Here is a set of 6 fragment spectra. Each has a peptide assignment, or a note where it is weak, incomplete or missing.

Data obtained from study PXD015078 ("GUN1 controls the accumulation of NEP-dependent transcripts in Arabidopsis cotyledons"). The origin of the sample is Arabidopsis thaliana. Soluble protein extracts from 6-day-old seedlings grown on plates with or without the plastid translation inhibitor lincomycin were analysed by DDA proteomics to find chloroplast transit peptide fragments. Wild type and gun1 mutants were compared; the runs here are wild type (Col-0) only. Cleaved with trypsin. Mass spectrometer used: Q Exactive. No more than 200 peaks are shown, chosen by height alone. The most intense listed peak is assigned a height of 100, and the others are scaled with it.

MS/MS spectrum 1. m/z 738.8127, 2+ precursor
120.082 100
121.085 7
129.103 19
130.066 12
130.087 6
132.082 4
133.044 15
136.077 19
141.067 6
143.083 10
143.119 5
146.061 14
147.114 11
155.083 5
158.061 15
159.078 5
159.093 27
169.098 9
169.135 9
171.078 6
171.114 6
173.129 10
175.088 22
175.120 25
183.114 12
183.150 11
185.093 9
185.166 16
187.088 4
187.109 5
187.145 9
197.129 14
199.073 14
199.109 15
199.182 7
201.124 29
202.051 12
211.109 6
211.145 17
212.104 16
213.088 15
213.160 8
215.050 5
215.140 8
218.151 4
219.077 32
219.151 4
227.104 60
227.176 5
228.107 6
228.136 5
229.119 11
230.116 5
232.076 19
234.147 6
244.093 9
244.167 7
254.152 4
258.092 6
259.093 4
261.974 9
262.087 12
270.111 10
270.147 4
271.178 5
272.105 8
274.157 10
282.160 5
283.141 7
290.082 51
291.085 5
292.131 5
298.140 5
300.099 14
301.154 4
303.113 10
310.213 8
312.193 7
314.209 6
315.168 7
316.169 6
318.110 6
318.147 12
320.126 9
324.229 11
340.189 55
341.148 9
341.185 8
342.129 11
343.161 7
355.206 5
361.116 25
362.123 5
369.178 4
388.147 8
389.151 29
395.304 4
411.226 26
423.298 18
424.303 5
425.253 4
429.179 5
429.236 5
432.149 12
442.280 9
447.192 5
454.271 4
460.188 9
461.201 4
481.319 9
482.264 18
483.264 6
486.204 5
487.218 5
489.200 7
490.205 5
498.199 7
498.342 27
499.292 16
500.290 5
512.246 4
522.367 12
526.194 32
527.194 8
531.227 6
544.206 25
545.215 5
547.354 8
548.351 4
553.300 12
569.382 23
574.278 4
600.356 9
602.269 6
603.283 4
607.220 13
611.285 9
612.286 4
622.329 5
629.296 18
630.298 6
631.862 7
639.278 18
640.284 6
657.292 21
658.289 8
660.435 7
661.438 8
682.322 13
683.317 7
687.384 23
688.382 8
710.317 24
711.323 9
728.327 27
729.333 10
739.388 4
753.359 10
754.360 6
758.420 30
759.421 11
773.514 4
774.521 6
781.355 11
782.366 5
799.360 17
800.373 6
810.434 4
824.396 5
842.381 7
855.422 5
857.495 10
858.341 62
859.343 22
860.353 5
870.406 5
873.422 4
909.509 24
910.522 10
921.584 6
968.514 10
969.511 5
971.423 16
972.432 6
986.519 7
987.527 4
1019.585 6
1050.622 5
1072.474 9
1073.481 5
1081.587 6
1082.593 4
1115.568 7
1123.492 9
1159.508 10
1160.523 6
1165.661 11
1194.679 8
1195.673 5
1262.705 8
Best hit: no reliable match
Measured neutral mass: 1475.611 Da

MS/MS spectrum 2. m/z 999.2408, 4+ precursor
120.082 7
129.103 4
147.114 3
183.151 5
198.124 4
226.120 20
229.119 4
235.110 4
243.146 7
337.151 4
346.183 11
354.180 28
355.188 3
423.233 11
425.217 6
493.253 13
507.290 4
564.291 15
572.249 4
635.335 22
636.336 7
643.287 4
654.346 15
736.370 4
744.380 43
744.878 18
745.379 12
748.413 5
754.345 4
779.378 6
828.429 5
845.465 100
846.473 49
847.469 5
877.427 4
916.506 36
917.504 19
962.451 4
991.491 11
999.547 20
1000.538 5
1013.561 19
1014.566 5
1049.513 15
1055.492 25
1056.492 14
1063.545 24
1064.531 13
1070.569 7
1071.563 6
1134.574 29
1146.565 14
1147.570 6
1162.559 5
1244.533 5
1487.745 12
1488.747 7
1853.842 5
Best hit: not identified
Measured neutral mass: 3992.934 Da

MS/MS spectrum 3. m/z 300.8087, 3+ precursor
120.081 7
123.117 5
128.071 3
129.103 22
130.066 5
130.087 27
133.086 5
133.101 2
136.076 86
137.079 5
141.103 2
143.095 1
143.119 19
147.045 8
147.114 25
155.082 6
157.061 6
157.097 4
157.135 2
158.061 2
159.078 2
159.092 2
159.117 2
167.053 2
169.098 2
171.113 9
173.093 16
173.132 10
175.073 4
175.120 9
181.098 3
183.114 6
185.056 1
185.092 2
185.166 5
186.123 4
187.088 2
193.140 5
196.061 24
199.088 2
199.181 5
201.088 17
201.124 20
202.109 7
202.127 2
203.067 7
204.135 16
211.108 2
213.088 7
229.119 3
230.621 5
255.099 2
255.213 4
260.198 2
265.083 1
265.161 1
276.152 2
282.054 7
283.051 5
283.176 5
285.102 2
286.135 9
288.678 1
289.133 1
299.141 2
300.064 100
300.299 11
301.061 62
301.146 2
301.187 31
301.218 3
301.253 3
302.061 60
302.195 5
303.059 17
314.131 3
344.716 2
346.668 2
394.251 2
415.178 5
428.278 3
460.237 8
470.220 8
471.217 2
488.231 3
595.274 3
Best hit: no confident match
Measured neutral mass: 899.404 Da

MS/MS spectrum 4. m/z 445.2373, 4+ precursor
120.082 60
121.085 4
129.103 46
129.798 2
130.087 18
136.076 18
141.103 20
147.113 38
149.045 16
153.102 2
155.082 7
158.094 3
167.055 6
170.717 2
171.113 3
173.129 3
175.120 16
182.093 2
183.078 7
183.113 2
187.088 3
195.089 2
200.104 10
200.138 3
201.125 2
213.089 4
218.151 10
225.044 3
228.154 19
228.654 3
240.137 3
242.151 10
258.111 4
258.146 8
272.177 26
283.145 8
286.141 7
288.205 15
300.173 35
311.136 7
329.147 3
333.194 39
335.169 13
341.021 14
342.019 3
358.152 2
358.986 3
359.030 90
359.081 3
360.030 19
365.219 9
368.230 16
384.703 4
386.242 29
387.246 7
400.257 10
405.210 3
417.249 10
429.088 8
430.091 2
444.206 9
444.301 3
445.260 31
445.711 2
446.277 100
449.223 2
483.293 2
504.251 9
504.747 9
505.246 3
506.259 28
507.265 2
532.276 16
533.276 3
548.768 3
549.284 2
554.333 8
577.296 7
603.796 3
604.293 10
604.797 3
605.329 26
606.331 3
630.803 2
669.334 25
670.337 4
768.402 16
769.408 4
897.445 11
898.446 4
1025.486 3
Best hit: KNKTPPPRPDDDELR, probability 75%; else VASPAQAQEVHDELRK, probability 15%
Measured neutral mass: 1776.920 Da
Ion assignments, assuming the first: y13++ 768.402, y1 175.120, y4 532.276, y2 288.205, y3 417.249, y13++++ 384.703, y1-NH3 158.094, y4 M+1 533.276

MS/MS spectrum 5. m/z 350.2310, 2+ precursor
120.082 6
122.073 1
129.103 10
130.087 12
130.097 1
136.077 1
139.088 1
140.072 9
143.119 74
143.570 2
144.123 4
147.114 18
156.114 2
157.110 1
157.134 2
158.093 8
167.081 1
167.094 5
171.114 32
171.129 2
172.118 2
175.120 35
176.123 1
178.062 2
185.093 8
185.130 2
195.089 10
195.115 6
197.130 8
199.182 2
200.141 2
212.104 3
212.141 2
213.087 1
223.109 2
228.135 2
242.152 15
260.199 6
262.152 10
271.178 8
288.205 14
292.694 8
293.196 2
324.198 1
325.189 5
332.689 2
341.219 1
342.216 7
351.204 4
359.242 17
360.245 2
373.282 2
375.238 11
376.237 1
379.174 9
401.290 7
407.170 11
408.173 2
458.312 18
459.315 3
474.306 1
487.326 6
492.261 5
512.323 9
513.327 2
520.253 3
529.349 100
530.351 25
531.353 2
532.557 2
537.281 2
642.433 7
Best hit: AVAVALR, probability 80%
Measured neutral mass: 698.447 Da
Ion assignments: y5 529.349, a2 143.119, y1 175.120, b2 171.114, y5 M+1 530.351, y4 458.312, y3 359.242, b3 242.152, y2 288.205, y5-NH3 512.323, y2-NH3 271.178, y1-NH3 158.093, y3-NH3 342.216, a2 M+1 144.123, y4 M+1 459.315, y3 M+1 360.245, AL internal 185.130, AL-CO internal 157.134, y5-NH3 M+1 513.327, b2 M+1 172.118, y5 M+2 531.353, b4 341.219, y1 M+1 176.123, y1-H2O 157.110

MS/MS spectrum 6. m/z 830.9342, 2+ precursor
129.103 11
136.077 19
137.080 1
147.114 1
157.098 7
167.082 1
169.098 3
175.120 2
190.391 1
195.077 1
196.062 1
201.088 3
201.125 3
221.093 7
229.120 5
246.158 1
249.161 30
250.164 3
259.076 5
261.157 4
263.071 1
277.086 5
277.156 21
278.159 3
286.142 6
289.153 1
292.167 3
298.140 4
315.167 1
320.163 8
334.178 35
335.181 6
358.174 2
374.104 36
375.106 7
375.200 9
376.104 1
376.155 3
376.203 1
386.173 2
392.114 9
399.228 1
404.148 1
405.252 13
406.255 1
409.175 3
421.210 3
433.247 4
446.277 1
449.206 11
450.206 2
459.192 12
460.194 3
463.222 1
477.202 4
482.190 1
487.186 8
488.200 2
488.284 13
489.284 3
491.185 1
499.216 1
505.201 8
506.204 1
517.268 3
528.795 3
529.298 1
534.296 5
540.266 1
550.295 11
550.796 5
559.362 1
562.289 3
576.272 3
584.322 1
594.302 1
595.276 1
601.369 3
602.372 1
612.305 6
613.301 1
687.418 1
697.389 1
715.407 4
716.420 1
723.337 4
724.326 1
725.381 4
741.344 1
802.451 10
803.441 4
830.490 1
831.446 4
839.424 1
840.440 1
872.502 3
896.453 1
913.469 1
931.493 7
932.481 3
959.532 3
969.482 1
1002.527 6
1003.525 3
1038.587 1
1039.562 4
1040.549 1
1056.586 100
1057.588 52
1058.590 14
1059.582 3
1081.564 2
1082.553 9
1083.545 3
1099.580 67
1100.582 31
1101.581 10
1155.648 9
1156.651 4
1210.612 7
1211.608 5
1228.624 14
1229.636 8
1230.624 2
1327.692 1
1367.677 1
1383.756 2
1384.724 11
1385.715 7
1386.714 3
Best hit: IYGVEPAESNILNGGK, probability 90%
Chemical formula: C73H117N19O25; Cleavages seen: 13 of 15; Measured neutral mass: 1659.854 Da
Ion assignments: y11 1099.580, b3 334.178, y11 M+1 1100.582, a2 249.161, b2 277.156, Imm-Y 136.077, y12 1228.624, a4 405.252, y5 488.284, YGVE internal 449.206, y11++ 550.295, y14 1384.724, y1-H2O 129.103, y8 802.451, y11 M+2 1101.581, y4 375.200, y11-NH3 1082.553, YGV internal 320.163, y12 M+1 1229.636, y12-H2O 1210.612, YG internal 221.093, y9 931.493, GV internal 157.098, PAESNI internal 612.305, GVE internal 286.142, y10 1002.527, b3 M+1 335.181, y12-H2O M+1 1211.608, a5 534.296, VE internal 229.120, y11++ M+1 550.796, b4 433.247, EPA internal 298.140, y7 715.407, y3 261.157, a2 M+1 250.164, y6 601.369, y5 M+1 489.284, b2 M+1 278.159, AE internal 201.088, VE-CO internal 201.125, b5 562.289, y10 M+1 1003.525, PA internal 169.098, YGVE internal M+1 450.206, y11-H2O 1081.564, y4-NH3 358.174, PAESN internal 499.216, y13 1327.692, SNI internal 315.167, a4 M+1 406.255, y14-NH3 1367.677, y1 147.114, y6 M+1 602.372, y4 M+1 376.203, y9-H2O 913.469, Imm-Y M+1 137.080